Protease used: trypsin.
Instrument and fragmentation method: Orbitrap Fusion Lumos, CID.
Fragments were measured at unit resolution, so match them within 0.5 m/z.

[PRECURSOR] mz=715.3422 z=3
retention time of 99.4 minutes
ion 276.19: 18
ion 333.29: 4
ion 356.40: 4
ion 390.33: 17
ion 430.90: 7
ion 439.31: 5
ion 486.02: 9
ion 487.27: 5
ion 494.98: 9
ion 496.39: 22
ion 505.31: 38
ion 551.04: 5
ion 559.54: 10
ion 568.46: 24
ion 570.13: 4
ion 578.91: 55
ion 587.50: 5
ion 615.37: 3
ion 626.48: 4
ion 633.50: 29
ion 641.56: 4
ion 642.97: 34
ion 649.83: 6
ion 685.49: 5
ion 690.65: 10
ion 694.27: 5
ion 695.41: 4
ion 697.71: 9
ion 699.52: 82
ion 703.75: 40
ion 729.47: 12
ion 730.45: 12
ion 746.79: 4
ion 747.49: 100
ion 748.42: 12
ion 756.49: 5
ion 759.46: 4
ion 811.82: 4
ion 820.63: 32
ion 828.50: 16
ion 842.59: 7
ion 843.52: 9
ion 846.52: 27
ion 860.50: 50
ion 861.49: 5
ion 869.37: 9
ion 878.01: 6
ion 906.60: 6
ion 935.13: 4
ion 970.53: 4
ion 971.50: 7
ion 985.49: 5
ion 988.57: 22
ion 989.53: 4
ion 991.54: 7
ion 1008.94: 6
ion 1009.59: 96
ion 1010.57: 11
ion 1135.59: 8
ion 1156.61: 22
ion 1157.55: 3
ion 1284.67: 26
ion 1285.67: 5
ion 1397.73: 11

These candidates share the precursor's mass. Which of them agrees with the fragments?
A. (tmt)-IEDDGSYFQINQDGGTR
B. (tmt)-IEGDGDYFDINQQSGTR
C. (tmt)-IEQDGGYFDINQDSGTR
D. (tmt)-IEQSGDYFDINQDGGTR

Candidate A. Totals of matched b and y ions: 20 for A, 2 for B, 2 for C and 13 for D.

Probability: 99%
Annotated peaks:
276.19,y2
333.29,y3
390.33,y4
430.90,y8++
486.02,y9-H2O++
494.98,y9++
505.31,y5
559.54,y10-H2O++ or a3
568.46,y10++
578.91,b8++
587.50,b3
615.37,y6-H2O
633.50,y6
642.97,b9++
649.83,y11++
690.65,b10-H2O++
699.52,b10++
729.47,y7-H2O
747.49,y7
748.42,y7 isotope
756.49,b11++
759.46,b5
820.63,b12++
828.50,b6-H2O
842.59,y8-H2O
843.52,y8-NH3
846.52,b6
860.50,y8
861.49,y8 isotope
878.01,b13++
906.60,b14++
935.13,b15++
970.53,y9-H2O
971.50,y9-NH3
985.49,b16++
988.57,y9
989.53,y9 isotope
991.54,b7-H2O
1009.59,b7
1010.57,b7 isotope
1135.59,y10
1156.61,b8
1157.55,b8 isotope
1284.67,b9
1285.67,b9 isotope
1397.73,b10